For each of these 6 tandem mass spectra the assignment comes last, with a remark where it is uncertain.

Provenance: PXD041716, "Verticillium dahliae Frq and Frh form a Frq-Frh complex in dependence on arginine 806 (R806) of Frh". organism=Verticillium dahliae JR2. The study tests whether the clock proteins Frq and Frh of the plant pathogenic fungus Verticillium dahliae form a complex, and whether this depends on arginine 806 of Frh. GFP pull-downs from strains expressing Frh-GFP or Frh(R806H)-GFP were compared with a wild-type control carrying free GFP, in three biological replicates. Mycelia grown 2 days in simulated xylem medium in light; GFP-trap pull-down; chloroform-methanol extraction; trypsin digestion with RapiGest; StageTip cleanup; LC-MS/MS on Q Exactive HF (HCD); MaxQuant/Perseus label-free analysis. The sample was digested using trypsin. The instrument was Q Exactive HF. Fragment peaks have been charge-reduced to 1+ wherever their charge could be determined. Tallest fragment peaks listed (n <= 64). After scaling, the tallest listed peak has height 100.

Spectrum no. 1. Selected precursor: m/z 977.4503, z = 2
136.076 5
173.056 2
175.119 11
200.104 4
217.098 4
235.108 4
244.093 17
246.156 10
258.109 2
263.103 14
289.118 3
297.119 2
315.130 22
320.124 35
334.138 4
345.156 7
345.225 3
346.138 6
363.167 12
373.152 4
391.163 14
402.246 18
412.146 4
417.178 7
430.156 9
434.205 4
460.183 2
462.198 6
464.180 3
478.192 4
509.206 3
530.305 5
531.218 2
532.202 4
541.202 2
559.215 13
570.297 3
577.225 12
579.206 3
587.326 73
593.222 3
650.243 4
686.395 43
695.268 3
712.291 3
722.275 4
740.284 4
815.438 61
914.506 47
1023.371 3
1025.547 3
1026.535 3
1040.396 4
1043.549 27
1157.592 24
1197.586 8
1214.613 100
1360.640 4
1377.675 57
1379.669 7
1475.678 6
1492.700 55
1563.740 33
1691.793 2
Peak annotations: 175.119: y1 +R; 246.156: y2 +A; 345.225: y3 +V; 402.246: y4 +G; 530.305: y5 +Q; 587.326: y6 +G; 686.395: y7 +V; 815.438: y8 +E; 914.506: y9 +V; 1043.549: y10 +E; 1157.592: y11 +N; 1214.613: y12 +G; 1377.675: y13 +Y; 1492.700: y14 +D; 1563.740: y15 +A; 1691.793: y17 +GA; 263.103: b2 +FD; 320.124: b3 +G; 391.163: b4 +A; 462.198: b5 +A; 577.225: b6 +D; 740.284: b7 +Y; 1040.396: b10 +GNE; 570.297: y6-17; 1025.547: y10-18; 1197.586: y12-17; 1360.640: y13-17; 1475.678: y14-17; 373.152: b4-18; 559.215: b6-18; 722.275: b7-18; 1023.371: b10-17; 235.108: a2; 363.167: a4; 434.205: a5; 712.291: a7; 173.056: DG internal; 200.104: GAA internal; 244.093: NE internal; 258.109: AAD internal; 315.130: DGAA internal; 464.180: YGNE internal; 136.076: imm Y
Candidate sequences:
1) FDGAADYGNEVEVGQGVAR: 99%
Backbone bonds with an ion: 17 of 18; Neutral mass: 1952.886 Da; Termini: one end was not made by the enzyme; Order not fixed by the main ion series: F1-D2

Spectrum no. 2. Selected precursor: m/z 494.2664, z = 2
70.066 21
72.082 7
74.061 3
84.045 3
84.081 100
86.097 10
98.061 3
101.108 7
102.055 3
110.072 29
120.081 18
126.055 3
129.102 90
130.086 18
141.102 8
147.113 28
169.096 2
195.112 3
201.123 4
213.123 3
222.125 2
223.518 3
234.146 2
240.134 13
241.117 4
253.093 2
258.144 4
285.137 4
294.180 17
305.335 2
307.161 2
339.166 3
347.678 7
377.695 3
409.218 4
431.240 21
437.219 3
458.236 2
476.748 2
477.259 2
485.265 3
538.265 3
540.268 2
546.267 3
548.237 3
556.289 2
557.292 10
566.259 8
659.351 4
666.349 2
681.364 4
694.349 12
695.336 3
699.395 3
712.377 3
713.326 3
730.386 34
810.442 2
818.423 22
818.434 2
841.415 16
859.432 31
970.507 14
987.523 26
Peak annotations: 147.113: y1 +K; 294.180: y2 +F; 431.240: y3 +H; 546.267: y4 +D; 659.351: y5 +L; 730.386: y6 +A; 859.432: y7 +E; 258.144: b2 +KE; 557.292: b5 +ALD; 694.349: b6 +H; 347.678: b6^2; 841.415: b7 +F; 129.102: y1-18; 130.086: y1-17; 712.377: y6-18; 240.134: b2-18; 241.117: b2-17; 213.123: b4-17^2; 540.268: b5-17; 339.166: b6-17^2; 101.108: a1; 485.265: parent-18^2; 987.523: parent; 253.093: DH internal; 84.045: imm E-18; 84.081: imm K-17; 86.097: imm L/I; 102.055: imm E; 110.072: imm H; 120.081: imm F
Candidate sequences:
1) KEALDHFK: 99%
Backbone bonds with an ion: 7 of 7; Neutral mass: 986.518 Da; Termini: one end was not made by the enzyme; Order not fixed by the main ion series: none

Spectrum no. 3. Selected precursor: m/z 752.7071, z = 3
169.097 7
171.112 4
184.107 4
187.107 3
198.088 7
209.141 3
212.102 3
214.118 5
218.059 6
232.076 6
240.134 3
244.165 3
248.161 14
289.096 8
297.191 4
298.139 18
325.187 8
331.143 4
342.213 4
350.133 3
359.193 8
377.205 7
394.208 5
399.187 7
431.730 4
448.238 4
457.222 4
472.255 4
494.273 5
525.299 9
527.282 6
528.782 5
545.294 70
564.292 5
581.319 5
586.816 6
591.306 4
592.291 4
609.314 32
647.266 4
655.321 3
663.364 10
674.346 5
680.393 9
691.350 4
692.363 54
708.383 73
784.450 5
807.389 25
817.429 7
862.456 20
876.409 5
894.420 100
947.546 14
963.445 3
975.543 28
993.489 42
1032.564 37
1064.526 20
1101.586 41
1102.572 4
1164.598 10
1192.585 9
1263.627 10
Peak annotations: 248.161: y2 +TK; 377.205: y3 +E; 448.238: y4 +A; 545.294: y5 +P; 692.363: y6 +F; 807.389: y7 +D; 894.420: y8 +S; 993.489: y9 +V; 1064.526: y10 +A; 212.102: b2 +[+57.0215]-GP; 325.187: b3 +L; 472.255: b4 +F; 609.314: b5 +H; 708.383: b6 +V; 862.456: b8 +PG; 431.730: b8^2; 975.543: b9 +L; 1032.564: b10 +G; 1192.585: b11 +C[+57.0215]; 1263.627: b12 +A; 359.193: y3-18; 527.282: y5-18; 674.346: y6-18; 876.409: y8-18; 591.306: b5-18; 184.107: a2; 297.191: a3; 581.319: a5; 680.393: a6; 947.546: a9; 1164.598: a11; 169.097: PA internal; 171.112: GL internal; 187.107: VS internal; 218.059: GC[+57.0215] internal; 232.076: C[+57.0215]A internal; 289.096: GC[+57.0215]A internal; 298.139: PAE internal; 331.143: LGC[+57.0215] internal; 350.133: SDF internal; 399.187: PAET internal
Candidate sequences:
1) [+57.0215]-GPLFHVPGLGC[+57.0215]AVSDFPAETK: 75%
Neutral mass: 2255.099 Da

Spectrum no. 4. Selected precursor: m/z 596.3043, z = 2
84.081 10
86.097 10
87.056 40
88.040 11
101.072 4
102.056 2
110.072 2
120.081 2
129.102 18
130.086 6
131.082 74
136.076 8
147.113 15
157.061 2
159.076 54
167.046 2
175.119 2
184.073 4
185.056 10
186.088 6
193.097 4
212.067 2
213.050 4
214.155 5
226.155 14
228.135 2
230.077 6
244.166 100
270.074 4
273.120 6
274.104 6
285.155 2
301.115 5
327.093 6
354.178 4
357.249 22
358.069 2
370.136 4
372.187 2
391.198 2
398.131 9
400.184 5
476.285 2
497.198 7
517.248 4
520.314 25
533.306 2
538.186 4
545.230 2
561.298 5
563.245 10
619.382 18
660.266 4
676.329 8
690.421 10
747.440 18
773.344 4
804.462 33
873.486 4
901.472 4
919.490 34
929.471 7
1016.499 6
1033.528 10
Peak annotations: 147.113: y1 +K; 244.166: y2 +P; 357.249: y3 +L; 520.314: y4 +Y; 619.382: y5 +V; 690.421: y6 +A; 747.440: y7 +G; 804.462: y8 +G; 919.490: y9 +N[+0.9840]; 1033.528: y10 +N; 159.076: b2 +SA; 273.120: b3 +N; 129.102: y1-18; 130.086: y1-17; 226.155: y2-18; 1016.499: y10-17; 370.136: b4-18; 131.082: a2; 186.088: AN internal; 228.135: GAV internal; 230.077: NN[+0.9840] internal; 285.155: GGAV internal; 301.115: ANN[+0.9840] internal; 391.198: GAVY internal; 84.081: imm K-17; 86.097: imm L/I; 87.056: imm N; 136.076: imm Y
Candidate sequences:
1) SANN[+0.9840]GGAVYLPK: 99%
Backbone bonds with an ion: 10 of 11; Neutral mass: 1190.594 Da; Order not fixed by the main ion series: S1-A2

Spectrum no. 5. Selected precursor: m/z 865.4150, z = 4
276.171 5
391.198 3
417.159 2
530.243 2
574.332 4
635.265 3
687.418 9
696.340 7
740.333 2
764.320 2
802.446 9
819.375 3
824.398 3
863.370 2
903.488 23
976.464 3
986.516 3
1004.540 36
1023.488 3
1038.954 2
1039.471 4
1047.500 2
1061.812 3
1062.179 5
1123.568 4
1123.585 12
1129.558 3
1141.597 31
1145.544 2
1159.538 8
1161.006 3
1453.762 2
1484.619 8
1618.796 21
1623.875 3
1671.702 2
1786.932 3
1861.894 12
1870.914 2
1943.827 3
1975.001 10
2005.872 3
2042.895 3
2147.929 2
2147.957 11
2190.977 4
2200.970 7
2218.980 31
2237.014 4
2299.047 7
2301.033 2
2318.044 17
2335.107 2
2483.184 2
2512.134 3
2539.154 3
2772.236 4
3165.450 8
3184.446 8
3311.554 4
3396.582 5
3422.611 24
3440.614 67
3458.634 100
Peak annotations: 574.332: y5; 687.418: y6 +L; 802.446: y7 +D; 903.488: y8 +T; 1004.540: y9 +T; 1141.597: y10 +H; 1453.762: y14; 1623.875: y16 +GL; 1786.932: y17 +Y; 1975.001: y19 +ST; 2299.047: y22 +GND[+37.9469]; 2483.184: y24 +AL; 1023.488: y29^3; 1061.812: y30^3 +D; 3311.554: y31 +K; 276.171: b2 +FK; 391.198: b3 +D; 635.265: b5 +ED; 764.320: b6 +E; 863.370: b7 +V; 976.464: b8 +I; 1047.500: b9 +A; 1484.619: b13; 2005.872: b18; 1038.954: b19^2 +A; 2147.957: b20 +A; 2218.980: b21 +A; 2318.044: b22 +V; 1159.538: b22^2; 2772.236: b26; 986.516: y9-18; 1123.585: y10-18; 3165.450: y30-18; 2200.970: b21-18; 2301.033: b22-17; 2539.154: b24-17; 2190.977: a21; 3458.634: parent
Candidate sequences:
1) FKDEDEVIALGNDSTYGLAAAVHTTDLNTAIR with a calcium ion in place of two protons (+37.947 Da); the site is not settled: 90%
Neutral mass: 3457.631 Da

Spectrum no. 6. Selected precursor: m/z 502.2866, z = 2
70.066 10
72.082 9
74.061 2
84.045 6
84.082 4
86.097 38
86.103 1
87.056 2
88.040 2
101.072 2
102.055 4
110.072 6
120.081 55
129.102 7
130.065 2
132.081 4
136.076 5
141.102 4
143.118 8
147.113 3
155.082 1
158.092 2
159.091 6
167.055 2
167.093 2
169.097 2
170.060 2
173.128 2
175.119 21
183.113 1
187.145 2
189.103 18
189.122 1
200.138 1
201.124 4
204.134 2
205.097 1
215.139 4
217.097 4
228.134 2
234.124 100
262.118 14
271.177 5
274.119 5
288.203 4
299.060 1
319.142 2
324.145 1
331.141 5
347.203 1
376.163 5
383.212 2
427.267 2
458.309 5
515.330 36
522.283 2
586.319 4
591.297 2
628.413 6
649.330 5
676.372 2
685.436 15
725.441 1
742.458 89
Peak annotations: 175.119: y1 +R; 288.203: y2 +L; 458.309: y4 +GL; 515.330: y5 +G; 628.413: y6 +I; 685.436: y7 +G; 742.458: y8 +G; 262.118: b2 +[+57.0215]-GF; 319.142: b3 +G; 376.163: b4 +G; 158.092: y1-17; 271.177: y2-17; 87.056: a1; 234.124: a2; 205.097: FG internal; 228.134: GGI internal; 86.097: imm L/I; 120.081: imm F
Candidate sequences:
1) [+57.0215]-GFGGIGGLLR: 70%
Neutral mass: 1002.559 Da